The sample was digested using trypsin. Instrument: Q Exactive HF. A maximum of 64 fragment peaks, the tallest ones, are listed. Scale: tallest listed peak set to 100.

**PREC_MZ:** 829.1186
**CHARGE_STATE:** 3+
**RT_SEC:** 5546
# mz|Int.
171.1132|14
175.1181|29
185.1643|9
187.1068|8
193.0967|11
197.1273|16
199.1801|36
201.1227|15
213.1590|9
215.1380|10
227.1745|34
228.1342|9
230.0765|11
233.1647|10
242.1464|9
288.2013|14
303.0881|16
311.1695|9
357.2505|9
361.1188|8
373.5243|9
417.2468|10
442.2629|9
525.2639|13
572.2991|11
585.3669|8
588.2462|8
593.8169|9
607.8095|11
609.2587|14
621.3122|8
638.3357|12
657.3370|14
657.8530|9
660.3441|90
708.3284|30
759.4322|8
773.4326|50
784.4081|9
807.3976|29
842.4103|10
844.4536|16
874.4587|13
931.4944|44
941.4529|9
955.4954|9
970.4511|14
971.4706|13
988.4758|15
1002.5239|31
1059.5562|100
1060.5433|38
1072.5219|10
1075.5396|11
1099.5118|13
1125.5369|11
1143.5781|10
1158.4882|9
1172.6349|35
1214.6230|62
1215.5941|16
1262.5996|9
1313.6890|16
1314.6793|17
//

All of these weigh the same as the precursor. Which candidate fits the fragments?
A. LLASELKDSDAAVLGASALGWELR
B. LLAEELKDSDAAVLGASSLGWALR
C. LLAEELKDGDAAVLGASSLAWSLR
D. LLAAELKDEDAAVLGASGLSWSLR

A, sequence LLASELKDSDAAVLGASALGWELR. A count of matched b and y ions gives 16 for A, 3 for B, 3 for C and 3 for D.

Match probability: 99%
Assignments:
171.11 → internal AV
175.12 → y1
185.16 → internal VL-CO
199.18 → a2
213.16 → internal VL
227.17 → b2
242.15 → internal AAV
288.20 → y2
417.25 → y3
572.30 → b11++
607.81 → b12++
660.34 → y5
773.43 → y6
844.45 → y7
931.49 → y8
1002.52 → y9
1059.56 → y10
1143.58 → b11
1172.63 → y11
1214.62 → b12
1313.69 → b13